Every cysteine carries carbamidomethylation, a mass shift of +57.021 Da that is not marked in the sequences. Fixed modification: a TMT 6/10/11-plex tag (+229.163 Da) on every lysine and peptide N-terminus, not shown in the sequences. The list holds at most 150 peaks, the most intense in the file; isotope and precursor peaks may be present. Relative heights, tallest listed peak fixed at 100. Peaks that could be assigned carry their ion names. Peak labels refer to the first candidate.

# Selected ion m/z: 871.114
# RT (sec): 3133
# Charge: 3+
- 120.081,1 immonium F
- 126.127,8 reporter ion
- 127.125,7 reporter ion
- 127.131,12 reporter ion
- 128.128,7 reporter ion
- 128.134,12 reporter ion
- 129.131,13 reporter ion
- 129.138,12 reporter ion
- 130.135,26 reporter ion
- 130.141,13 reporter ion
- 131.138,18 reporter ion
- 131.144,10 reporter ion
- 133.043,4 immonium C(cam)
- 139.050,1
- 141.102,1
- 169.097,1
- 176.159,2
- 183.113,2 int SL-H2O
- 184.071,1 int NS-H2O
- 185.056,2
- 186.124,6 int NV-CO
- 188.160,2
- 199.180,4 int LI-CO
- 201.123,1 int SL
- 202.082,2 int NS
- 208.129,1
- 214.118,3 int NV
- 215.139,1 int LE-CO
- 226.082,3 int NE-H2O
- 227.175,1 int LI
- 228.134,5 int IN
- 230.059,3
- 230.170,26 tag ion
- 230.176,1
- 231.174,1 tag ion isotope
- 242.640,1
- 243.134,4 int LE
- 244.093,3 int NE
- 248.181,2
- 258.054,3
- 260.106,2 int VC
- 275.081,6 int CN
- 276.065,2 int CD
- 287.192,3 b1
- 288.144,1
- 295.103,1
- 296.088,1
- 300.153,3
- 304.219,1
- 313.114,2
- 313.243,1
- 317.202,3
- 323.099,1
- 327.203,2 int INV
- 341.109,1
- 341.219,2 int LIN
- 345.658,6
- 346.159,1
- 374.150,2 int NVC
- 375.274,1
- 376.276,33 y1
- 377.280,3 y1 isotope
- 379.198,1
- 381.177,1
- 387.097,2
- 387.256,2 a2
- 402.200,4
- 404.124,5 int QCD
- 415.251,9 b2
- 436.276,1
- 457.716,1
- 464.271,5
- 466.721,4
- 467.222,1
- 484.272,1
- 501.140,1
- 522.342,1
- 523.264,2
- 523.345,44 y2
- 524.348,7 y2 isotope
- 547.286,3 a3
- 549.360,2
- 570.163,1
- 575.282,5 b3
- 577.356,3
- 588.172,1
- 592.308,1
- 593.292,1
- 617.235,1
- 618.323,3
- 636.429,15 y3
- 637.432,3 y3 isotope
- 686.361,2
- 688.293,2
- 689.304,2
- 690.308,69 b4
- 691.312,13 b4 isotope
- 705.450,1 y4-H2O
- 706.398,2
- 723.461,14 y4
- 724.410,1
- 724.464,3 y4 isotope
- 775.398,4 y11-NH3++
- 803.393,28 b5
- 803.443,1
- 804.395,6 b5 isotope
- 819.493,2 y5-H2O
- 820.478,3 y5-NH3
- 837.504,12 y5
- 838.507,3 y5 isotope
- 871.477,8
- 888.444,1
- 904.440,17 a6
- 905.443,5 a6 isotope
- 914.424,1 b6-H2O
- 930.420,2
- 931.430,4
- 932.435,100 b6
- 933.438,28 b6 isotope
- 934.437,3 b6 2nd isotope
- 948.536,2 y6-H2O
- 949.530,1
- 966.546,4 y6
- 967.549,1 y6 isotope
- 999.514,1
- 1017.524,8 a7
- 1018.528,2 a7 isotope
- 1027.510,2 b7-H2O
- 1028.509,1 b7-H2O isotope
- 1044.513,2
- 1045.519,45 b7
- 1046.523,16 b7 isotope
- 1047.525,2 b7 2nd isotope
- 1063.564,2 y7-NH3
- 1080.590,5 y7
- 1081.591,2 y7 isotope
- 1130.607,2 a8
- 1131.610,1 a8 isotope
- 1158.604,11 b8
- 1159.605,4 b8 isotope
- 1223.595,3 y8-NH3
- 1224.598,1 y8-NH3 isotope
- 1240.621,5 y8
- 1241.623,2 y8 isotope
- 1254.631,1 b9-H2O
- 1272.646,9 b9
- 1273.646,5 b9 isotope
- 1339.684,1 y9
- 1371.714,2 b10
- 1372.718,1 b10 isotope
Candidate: GQCDLELINVCNENSLFK 0.99
Modifications: only the fixed ones; Monoisotopic mass: 2610.3188 Da; Bond coverage: 17 of 17; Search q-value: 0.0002; Residues whose order the peaks leave open: none

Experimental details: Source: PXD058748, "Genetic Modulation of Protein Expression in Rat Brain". Derived from Rattus norvegicus. Experimental condition: material: whole brain. Protein digestion was performed with trypsin. Setup: Orbitrap Fusion, HCD.